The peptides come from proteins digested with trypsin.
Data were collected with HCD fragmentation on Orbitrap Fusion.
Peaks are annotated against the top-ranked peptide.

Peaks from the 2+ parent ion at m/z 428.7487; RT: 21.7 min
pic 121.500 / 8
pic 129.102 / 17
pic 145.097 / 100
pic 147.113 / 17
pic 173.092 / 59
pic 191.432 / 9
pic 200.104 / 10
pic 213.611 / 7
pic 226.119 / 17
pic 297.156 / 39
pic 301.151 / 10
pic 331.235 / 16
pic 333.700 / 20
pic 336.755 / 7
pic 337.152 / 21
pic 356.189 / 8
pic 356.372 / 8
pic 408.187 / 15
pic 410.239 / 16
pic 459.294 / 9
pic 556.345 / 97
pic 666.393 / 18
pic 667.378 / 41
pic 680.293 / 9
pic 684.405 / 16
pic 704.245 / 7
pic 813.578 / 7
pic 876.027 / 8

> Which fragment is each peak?
145.097 = a2+; 556.345 = y5+; 173.092 = b2+; 667.378 = y6-NH3+; 297.156 = AQP internal; 226.119 = QP internal; 147.113 = y1+; 129.102 = y1-H2O+; 410.239 = PQAL internal; 331.235 = y3+; 684.405 = y6+; 301.151 = b3+; 200.104 = AQ internal; 459.294 = y4+

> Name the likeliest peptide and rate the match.
TAQPQALK (prob. 0.98)

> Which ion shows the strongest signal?
m/z 145.097 is labelled a2+, which refers to the first 2 residues (TA), charge 1+, minus CO.

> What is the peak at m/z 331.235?
Identity of m/z 331.235: y3+ - the last 3 residues (ALK), charge 1+.